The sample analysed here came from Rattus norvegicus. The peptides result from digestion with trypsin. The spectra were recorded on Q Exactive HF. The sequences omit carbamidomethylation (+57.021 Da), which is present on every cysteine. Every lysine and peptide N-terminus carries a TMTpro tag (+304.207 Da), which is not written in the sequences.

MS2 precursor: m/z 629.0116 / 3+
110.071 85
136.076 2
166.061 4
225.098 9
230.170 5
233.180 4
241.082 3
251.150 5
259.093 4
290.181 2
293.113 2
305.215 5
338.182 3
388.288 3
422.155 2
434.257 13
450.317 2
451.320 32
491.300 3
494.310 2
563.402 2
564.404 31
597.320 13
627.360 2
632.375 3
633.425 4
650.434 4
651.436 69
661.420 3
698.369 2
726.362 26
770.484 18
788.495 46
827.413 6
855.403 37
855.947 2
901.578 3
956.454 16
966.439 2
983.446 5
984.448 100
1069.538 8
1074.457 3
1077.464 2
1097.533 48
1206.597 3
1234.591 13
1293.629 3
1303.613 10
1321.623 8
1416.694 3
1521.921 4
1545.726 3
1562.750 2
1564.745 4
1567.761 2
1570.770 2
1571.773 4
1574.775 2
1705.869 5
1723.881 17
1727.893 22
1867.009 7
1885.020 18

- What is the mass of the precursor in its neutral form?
  1884.013 Da, from (m/z − 1.00728) × 3.

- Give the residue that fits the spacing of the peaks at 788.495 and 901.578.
  With a residue mass of 113.084, leucine or isoleucine (L/I) matches the gap of 113.083.

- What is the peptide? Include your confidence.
  EYEEEIHSLK - 99%

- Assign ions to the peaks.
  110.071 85 Imm-H
136.076 2 Imm-Y
166.061 4 ?
225.098 9 internal HS
230.170 5 ?
233.180 4 ?
241.082 3 internal EE-H2O
251.150 5 internal IH
259.093 4 internal EE
290.181 2 ?
293.113 2 internal YE
305.215 5 cleaved tag
338.182 3 internal IHS
388.288 3 ?
422.155 2 internal YEE
434.257 13 b1
450.317 2 ?
451.320 32 y1
491.300 3 ?
494.310 2 ?
563.402 2 ?
564.404 31 y2
597.320 13 b2
627.360 2 ?
632.375 3 ?
633.425 4 y3-H2O
650.434 4 ?
651.436 69 y3
661.420 3 ?
698.369 2 a3
726.362 26 b3
770.484 18 y4-H2O
788.495 46 y4
827.413 6 a4
855.403 37 b4
855.947 2 ?
901.578 3 y5
956.454 16 a5
966.439 2 b5-H2O
983.446 5 ?
984.448 100 b5
1069.538 8 a6
1074.457 3 ?
1077.464 2 ?
1097.533 48 b6
1206.597 3 a7
1234.591 13 b7
1293.629 3 a8
1303.613 10 b8-H2O
1321.623 8 b8
1416.694 3 b9-H2O
1521.921 4 ?
1545.726 3 ?
1562.750 2 ?
1564.745 4 ?
1567.761 2 ?
1570.770 2 ?
1571.773 4 ?
1574.775 2 ?
1705.869 5 ?
1723.881 17 ?
1727.893 22 ?
1867.009 7 ?
1885.020 18 prec

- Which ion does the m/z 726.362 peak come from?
  m/z 726.362 is due to b3, that is, the first 3 residues (EYE), charge 1+.

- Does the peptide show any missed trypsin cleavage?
  It has none.

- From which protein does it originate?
  Ras/Rap GTPase-activating protein SynGAP (Syngap1, Q9QUH6), residues 1197 to 1206.

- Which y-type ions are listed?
  y1, y2, y3, y4 and y5.